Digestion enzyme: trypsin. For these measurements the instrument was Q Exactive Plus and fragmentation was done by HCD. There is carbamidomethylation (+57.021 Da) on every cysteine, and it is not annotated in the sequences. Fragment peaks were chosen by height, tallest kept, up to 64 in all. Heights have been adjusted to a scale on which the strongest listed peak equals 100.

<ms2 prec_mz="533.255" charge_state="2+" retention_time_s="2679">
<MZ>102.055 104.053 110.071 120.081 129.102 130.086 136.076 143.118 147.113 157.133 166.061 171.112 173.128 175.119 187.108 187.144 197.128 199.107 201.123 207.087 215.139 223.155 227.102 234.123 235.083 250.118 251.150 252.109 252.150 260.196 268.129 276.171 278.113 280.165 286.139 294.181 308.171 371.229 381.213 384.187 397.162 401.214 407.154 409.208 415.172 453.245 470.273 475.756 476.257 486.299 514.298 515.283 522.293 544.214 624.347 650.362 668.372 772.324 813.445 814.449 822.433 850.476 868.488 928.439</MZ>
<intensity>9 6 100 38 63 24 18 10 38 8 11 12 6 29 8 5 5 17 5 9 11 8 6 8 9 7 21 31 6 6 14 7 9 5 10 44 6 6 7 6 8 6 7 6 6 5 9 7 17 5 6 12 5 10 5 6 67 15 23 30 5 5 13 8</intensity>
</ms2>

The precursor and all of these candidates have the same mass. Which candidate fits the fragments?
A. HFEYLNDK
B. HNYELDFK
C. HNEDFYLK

The peptide is HNYELDFK (B). b and y ions that find a matching peak: 2 for A, 9 for B and 4 for C.

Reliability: high, 99%
Marked peaks:
  102.055 Imm-E
  110.071 Imm-H
  120.081 Imm-F
  129.102 y1-H2O
  130.086 y1-NH3
  136.076 Imm-Y
  147.113 y1
  235.083 b2-NH3
  252.109 b2
  276.171 y2-H2O
  294.181 y2
  397.162 b3-H2O
  407.154 internal NYE
  409.208 y3
  415.172 b3
  522.293 y4
  544.214 b4
  772.324 b6
  928.439 y7
Looks chimeric with: TPSLPTPPTR, charge 2, m/z 533.80; its peaks: y1 175.119, b2 199.107, b3 286.139, y4 470.273, y6 668.372, y8 868.488